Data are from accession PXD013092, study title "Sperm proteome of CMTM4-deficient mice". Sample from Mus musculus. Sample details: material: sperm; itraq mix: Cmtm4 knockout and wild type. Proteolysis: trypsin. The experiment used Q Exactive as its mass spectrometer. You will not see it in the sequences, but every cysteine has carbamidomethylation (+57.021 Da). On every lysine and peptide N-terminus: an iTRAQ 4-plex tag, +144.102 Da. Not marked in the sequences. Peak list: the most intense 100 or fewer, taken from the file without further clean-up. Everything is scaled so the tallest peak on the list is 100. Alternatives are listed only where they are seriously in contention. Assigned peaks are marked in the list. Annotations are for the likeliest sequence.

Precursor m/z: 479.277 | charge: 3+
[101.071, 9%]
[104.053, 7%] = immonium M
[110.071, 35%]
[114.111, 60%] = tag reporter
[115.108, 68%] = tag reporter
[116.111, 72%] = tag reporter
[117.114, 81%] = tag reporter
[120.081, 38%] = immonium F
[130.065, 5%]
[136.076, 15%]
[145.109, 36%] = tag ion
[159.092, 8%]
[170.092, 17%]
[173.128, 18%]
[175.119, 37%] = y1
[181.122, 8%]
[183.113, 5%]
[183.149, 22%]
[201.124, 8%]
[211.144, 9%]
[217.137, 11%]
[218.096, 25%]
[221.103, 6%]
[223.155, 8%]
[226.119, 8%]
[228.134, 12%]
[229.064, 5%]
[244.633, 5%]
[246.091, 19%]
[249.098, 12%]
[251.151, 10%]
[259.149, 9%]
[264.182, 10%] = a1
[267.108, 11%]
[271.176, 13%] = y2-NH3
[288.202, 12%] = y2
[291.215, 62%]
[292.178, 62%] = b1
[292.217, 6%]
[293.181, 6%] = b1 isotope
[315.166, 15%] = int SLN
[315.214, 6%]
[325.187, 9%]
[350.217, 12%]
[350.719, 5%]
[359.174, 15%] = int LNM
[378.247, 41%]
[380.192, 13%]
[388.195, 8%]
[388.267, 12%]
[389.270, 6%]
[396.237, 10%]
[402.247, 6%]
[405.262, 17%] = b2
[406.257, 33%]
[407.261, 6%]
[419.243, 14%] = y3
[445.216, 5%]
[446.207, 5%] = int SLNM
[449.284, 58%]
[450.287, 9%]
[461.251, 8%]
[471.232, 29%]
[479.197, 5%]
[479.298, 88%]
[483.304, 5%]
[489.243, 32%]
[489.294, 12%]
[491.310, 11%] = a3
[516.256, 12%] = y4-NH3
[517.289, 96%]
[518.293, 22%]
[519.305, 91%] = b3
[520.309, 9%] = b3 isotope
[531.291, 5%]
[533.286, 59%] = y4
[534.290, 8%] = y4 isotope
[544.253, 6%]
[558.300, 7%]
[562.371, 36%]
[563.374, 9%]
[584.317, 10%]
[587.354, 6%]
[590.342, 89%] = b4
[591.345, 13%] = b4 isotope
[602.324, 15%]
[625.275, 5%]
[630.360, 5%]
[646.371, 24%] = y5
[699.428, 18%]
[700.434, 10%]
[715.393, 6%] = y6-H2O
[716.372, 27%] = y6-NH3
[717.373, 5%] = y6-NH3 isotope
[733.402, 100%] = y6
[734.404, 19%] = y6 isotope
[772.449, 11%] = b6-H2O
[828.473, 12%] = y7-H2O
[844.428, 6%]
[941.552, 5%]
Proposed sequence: FLNALSLNMIR - 0.99
Modifications: only the fixed ones
Monoisotopic mass: 1434.8139 Da
Taxon: Mus musculus
Precursor neutral mass: 1434.809 Da
Stretches of unproven order: none